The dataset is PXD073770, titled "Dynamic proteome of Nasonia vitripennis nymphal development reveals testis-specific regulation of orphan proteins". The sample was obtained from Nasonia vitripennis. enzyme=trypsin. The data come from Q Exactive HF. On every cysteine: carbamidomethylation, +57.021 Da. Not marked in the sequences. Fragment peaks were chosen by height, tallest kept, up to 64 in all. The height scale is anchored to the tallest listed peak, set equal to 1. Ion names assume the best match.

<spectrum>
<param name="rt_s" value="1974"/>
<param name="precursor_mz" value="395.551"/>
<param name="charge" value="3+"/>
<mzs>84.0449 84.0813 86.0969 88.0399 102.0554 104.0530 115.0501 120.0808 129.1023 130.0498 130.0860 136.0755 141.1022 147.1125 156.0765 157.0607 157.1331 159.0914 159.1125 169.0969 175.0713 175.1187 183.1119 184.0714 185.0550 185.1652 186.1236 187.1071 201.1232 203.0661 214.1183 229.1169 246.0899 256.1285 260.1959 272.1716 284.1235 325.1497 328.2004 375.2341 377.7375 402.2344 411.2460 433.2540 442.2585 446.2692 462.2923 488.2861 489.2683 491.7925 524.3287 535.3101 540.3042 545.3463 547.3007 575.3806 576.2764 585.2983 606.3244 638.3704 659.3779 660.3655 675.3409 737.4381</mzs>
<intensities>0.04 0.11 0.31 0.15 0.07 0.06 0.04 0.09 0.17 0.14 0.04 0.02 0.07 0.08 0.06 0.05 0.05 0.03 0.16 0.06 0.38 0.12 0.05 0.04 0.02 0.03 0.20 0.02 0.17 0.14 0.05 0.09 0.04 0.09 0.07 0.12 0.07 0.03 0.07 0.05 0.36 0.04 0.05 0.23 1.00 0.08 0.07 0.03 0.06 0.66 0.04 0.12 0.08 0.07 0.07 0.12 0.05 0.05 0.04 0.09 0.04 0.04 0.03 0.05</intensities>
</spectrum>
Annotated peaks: y1 +R at 175.1187; y2 +P at 272.1716; y5++ +NLR at 328.2004; y6++ +V at 377.7375; y7++ +E at 442.2585; y8++ +V at 491.7925; y9++ +S at 535.3101; b2 +DS at 203.0661; y3-NH3 at 411.2460; y4-NH3 at 524.3287; y5-NH3 at 638.3704; y6-NH3 at 737.4381; y7-H2O++ at 433.2540; b2-H2O at 185.0550; b3-H2O at 284.1235; a1 at 88.0399; a2 at 175.0713; internal SV-CO at 159.1125; internal SV-H2O at 169.0969; internal VN-CO at 186.1236; internal SV at 187.1071; internal VE-CO at 201.1232; internal VN at 214.1183; internal VE at 229.1169; immonium E-H2O at 84.0449; immonium L/I at 86.0969; immonium E at 102.0554
Shortlist:
- DSVEVNLRPR | 0.99
Modified residues: none
Molecular formula: C49H85N17O17
Matched intensity: 68%
Backbone bonds with an ion: 7 of 9
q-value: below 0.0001
Source protein: Dolichyl-diphosphooligosaccharide--protein glycosyltransferase subunit 1 (100116460, A0A7M7J4Z7)
Protein's organism: Nasonia vitripennis
Observed mass: 1183.631 Da